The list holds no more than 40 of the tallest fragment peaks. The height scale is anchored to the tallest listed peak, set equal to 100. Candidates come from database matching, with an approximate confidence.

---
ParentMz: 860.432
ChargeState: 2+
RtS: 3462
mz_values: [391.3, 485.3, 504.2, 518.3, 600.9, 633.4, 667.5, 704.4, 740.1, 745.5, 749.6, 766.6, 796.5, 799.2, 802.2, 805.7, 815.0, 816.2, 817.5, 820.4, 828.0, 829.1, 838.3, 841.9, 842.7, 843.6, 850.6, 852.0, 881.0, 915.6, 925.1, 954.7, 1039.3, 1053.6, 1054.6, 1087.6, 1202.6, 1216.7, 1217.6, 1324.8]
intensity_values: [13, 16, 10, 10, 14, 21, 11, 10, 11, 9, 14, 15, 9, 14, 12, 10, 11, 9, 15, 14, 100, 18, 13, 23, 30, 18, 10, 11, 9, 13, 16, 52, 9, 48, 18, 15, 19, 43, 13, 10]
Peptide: LYNLYVTGYDSGINK
Confidence in the match: secure
Modifications: none | Molecular formula: C79H118N18O25 | Calculated mass: 1718.8516 Da | Share of listed intensity explained: 41% | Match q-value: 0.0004 | Taxon: Butyrivibrio fibrisolvens | Neutral mass: 1718.849 Da | Residues whose order the peaks leave open: L1-N3, T7-G8, S11-K15
Assigned peaks:
391.3	b3
633.4	y6
667.5	b5
749.6	b6-17
766.6	b6
796.5	y7
850.6	b7-17
954.7	y9
1053.6	y10
1054.6	y10 isotope
1087.6	b9
1202.6	b10
1216.7	y11
1217.6	y11 isotope

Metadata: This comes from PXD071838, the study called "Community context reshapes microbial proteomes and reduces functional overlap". The proteins underwent trypsin digestion. For these spectra the fragmentation method was CID. MS2 resolution: low (0.5 m/z tolerance).